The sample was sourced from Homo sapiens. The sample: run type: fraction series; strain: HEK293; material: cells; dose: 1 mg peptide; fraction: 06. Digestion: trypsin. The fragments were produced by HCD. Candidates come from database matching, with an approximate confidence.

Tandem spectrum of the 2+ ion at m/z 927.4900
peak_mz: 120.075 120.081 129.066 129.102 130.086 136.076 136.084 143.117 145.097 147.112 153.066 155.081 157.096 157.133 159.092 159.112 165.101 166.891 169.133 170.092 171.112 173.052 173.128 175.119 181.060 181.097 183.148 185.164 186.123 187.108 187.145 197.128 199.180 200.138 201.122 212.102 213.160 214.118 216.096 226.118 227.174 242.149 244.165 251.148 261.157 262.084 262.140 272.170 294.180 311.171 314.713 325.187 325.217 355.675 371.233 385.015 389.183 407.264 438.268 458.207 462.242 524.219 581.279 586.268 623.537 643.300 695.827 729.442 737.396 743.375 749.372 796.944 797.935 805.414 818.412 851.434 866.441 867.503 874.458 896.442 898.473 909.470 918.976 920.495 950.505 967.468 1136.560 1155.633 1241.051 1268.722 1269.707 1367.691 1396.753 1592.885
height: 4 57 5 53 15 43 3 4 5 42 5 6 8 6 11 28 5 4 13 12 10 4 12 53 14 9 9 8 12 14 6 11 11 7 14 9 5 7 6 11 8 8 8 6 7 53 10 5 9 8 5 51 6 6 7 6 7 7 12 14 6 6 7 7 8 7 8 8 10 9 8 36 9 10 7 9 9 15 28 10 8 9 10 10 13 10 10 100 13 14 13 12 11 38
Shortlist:
1. NM(+15.99)PVQLPLAHSGWLFK 99%
Modifications: oxidation on M2 | Calculated monoisotopic mass: 1852.9658 Da | Error: -0.2 ppm | Backbone bonds with an ion: 10 of 15 | Species: Homo sapiens | Precursor neutral mass: 1852.965 Da | Order not fixed by the main ion series: N1-M2, P3-V4, P7-L8, S11-W13
Identified fragments: 120.08: F immonium, 129.10: y(1)-H2O, 130.09: y(1)-NH3, 147.11: y(1), 159.09: W immonium, 262.08: b(2), 294.18: y(2), 325.19: int PVQ, 407.26: y(3), 438.27: int PVQL, 458.21: b(4), 586.27: b(5), 737.40: y(6), 796.94: y(14)²⁺, 874.46: y(7), 909.47: b(8), 918.98: p-NH3²⁺, 1155.63: y(10), 1268.72: y(11), 1396.75: y(12), 1592.89: y(14)